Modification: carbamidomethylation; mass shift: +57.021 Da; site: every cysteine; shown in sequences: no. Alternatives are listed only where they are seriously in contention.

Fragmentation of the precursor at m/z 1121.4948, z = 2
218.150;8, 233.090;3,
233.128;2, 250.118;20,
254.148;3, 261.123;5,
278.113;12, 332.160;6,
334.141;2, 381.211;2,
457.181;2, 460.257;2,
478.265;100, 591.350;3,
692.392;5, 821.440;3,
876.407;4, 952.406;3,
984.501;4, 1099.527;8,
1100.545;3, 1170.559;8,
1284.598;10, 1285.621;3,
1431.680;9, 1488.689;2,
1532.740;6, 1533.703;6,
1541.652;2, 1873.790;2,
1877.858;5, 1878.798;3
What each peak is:
218.15,y2
233.13,internal PY-28
250.12,a2
261.12,internal PY
278.11,b2
332.16,internal PYA
381.21,y3
460.26,y4-18
478.27,y4
591.35,y5
692.39,y6
821.44,y7
984.50,y8
1099.53,y9
1170.56,y10
1284.60,y11
1431.68,y12
1532.74,y13
1877.86,y16
Possible identities:
1. NYSTDETFNADYETIPYAK [high]
Elemental formula: C100H140N22O37; Monoisotopic mass: 2240.9750 Da; Precursor error: +0.0 ppm; Share of listed intensity explained: 85%; Neutral mass: 2240.975 Da; Termini: one end was not made by the enzyme; Stretches of unproven order: N1-Y2, T4-E6, A18-K19

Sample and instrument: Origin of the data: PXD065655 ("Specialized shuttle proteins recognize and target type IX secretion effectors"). Organism: Flavobacterium johnsoniae. Recorded for this sample: strain: CJ1827 (streptomycin-resistant derivative of ATCC 17061); material: cell lysate; medium: Casitone Yeast Extract (CYE); extract: anti-GFP co-immunoprecipitation after DSSO cross-linking. Cleaved with trypsin. Measured on Q Exactive Plus. Processing: isotope clusters collapsed and converted to charge 1; other peaks left as measured.